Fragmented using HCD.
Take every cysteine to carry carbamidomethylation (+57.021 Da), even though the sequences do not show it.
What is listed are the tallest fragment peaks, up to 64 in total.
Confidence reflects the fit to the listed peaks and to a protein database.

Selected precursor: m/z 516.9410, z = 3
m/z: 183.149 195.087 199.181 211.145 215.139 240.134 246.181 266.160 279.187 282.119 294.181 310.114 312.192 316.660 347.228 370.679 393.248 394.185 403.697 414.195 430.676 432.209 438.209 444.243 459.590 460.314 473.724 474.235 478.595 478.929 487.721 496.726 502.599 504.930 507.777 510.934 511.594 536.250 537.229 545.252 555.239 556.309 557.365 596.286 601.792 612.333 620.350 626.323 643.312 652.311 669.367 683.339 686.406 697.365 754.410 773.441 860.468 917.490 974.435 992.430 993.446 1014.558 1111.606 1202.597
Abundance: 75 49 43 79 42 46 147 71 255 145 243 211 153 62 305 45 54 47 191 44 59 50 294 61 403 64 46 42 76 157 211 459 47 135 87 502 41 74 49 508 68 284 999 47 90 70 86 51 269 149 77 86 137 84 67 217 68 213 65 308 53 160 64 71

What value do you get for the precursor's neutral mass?
It is 1547.801 Da, since (m/z − 1.00728) × 3 gives that value.

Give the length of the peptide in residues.
Number of residues: 15.

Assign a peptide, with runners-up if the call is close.
N(deam)GHKPPGSSEPITVK
Probability correct: 99%

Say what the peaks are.
y(5) 557.365; b(11)^2 545.252; precursor-18^3 510.934; b(10)^2 496.726; y(13)^3 459.590; b(10) 992.430; y(3) 347.228; b(4) 438.209; y(11)^2 556.309; b(13)-18^2 643.312; y(5)^2 279.187; internal PIT-18 294.181; y(7) 773.441; y(9) 917.490; b(10)-18^2 487.721; b(3) 310.114; y(10) 1014.558; internal PIT 312.192; b(13)^2 652.311; y(2) 246.181; a(3) 282.119; y(6) 686.406; b(12)^2 601.792; y(10)^2 507.777; y(12)^2 620.350; internal PI 211.145; y(14)^3 478.595; internal PI-28 183.149; b(11)-18^2 536.250; b(12) 1202.597; internal HK 266.160; y(8) 860.468; internal PPGSSE 555.239; b(10)-18 974.435; y(11) 1111.606; y(4) 460.314; b(6)^2 316.660; b(9)^2 432.209; internal GH 195.087; internal IT 215.139